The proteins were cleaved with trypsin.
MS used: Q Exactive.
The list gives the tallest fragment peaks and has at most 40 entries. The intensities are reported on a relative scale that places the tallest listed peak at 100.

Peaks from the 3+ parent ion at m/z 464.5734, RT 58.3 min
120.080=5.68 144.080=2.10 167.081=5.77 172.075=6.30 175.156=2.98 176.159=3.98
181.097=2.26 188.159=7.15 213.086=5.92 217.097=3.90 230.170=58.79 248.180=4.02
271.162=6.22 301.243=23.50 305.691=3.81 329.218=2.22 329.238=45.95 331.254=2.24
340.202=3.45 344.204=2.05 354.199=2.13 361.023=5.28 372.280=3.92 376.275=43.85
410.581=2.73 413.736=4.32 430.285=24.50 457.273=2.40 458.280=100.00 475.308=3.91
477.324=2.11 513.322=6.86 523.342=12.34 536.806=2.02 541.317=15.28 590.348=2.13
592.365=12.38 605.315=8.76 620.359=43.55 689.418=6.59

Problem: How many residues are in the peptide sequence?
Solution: Peptide length = 7 residues.

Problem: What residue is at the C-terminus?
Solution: K, that is, lysine.

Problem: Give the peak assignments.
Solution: 458.280 is b2; 230.170 is whole tag; 329.238 is b1; 376.275 is y1; 430.285 is a2; 301.243 is a1; 541.317 is b3-64; 592.365 is y3-98; 523.342 is y2; 605.315 is b3; 689.418 is y4-98; 120.080 is imm(F)

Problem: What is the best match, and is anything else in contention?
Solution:
1. (+229.16)-VEM(+15.99)PS(+79.97)FK(+229.16) [near certain]

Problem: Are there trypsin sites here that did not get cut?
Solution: No.